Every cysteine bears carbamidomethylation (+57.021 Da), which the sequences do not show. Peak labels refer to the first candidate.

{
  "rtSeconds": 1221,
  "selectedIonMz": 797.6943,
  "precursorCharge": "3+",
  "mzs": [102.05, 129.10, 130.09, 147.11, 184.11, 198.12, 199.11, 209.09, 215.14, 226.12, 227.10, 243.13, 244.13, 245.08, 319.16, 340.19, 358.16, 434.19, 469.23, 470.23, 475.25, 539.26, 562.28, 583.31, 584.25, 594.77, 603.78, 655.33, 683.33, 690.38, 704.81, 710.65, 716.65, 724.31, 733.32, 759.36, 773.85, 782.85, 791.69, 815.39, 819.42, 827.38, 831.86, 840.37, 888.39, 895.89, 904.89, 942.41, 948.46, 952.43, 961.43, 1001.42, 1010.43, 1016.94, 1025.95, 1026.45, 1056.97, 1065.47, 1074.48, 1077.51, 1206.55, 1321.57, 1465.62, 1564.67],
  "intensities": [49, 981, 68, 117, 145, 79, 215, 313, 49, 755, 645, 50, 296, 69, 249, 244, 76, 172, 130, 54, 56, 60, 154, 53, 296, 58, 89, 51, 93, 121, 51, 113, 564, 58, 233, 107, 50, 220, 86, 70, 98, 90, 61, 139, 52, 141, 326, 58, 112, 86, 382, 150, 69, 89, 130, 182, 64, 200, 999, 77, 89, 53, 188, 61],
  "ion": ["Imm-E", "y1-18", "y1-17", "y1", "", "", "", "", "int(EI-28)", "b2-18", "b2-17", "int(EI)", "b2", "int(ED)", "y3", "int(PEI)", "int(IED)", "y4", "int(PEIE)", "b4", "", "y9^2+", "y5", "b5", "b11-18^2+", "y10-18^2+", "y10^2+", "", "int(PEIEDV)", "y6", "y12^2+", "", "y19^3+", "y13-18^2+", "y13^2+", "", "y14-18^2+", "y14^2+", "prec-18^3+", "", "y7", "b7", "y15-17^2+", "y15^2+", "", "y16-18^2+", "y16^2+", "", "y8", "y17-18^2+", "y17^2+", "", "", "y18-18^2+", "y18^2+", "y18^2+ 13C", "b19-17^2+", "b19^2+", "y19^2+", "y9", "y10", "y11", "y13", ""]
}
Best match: DKPEIEDVGSDEEEEKKDGDK (prob. 0.99)
Modified residues: none
Formula: C97H155N25O45
Calculated monoisotopic mass: 2390.0609 Da
Matched intensity: 86%
Bond coverage: 19 of 20
Observed mass: 2390.061 Da
Stretches of unproven order: D1-K2

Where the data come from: Ion dissociation was performed by HCD. No biological sample was used; the peptides were synthesised.